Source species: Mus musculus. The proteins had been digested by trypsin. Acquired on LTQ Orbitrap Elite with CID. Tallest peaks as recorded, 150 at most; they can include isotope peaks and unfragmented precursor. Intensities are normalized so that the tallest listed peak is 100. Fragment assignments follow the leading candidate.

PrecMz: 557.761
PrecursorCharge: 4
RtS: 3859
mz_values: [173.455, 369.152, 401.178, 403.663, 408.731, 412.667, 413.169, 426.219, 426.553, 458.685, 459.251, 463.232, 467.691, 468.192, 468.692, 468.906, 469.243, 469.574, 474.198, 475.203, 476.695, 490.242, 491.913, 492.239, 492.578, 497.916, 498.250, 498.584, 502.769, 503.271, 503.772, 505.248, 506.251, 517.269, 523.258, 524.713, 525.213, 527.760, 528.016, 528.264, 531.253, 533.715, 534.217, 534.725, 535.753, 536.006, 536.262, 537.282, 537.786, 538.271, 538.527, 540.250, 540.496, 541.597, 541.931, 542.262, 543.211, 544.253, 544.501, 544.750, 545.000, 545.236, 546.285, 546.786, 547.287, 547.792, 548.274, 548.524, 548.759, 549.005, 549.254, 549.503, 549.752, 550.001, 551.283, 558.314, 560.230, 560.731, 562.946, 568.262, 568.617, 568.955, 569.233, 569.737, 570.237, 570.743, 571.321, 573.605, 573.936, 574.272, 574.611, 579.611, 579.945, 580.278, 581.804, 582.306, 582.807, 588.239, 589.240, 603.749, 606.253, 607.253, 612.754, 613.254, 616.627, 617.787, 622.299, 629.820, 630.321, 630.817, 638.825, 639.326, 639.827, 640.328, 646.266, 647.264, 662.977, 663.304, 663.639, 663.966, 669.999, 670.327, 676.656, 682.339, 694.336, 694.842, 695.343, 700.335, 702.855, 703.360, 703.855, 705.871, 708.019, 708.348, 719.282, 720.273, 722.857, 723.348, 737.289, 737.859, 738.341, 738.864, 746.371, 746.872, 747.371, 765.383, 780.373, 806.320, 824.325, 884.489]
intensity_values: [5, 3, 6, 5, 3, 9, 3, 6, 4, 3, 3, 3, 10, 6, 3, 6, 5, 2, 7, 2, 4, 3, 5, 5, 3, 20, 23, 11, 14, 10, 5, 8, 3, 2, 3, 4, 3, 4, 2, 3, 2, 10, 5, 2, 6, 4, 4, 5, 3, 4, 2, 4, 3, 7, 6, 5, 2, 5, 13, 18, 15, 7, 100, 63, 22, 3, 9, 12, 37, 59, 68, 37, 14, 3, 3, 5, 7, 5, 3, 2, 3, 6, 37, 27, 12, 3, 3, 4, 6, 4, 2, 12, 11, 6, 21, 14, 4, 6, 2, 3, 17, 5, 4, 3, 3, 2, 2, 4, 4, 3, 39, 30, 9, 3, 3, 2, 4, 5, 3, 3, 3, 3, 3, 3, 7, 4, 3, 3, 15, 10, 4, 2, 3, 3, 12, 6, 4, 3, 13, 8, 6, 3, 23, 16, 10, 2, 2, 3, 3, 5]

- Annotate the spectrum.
  y10++ at 546.285; y10++ iso1 at 546.786; y12++ at 638.825; y12++ iso1 at 639.326; y14+++ iso1 at 498.250; y14++ at 746.371; y10++ iso2 at 547.287; y11++ at 581.804; y14+++ at 497.916; b5 at 606.253; y14++ iso1 at 746.872; y13++ at 702.855; y11++ iso1 at 582.306; y9++ at 502.769; b6 at 737.289; y16+++ at 579.611; b6-H2O at 719.282; y16+++ iso1 at 579.945; y14+++ iso2 at 498.584; y13++ iso1 at 703.360; y14++ iso2 at 747.371; y9++ iso1 at 503.271; y12++ iso2 at 639.827; y14-NH3++ at 737.859; y15+++ at 541.597; b4-H2O at 474.198; y13-NH3++ at 694.336; y13+++ at 468.906; y16+++ iso2 at 580.278; b6-NH3 at 720.273; b5-H2O at 588.239; int SQNA at 401.178; y12+++ at 426.219; y15+++ iso1 at 541.931; y15+++ iso2 at 542.262; b5 iso1 at 607.253; y10-H2O++ at 537.282; y13+++ iso1 at 469.243; y9++ iso2 at 503.772; y11++ iso2 at 582.807; y13-NH3++ iso1 at 694.842; y12+++ iso1 at 426.553; y12-H2O++ iso1 at 630.321; y13++ iso2 at 703.855; y12-H2O++ at 629.820; y7++ at 408.731; y10++ iso3 at 547.792; y10-H2O++ iso1 at 537.786; b7-H2O at 806.320; y12++ iso3 at 640.328; y8++ at 459.251; y13-NH3++ iso2 at 695.343; b7 at 824.325; y12-H2O++ iso2 at 630.817; y19+++ at 700.335; y17+++ at 622.299; y13+++ iso2 at 469.574; b5-H2O iso1 at 589.240; b4-H2O iso1 at 475.203

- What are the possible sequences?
    ESFQNMSQNASSTANIHPHK	very high

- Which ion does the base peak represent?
  The signal at m/z 546.285 corresponds to y10++, namely the last 10 residues (SSTANIHPHK), charge 2+.

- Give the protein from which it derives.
  Rho GTPase-activating protein 21 (Arhgap21, Q6DFV3), residues 1913 to 1932.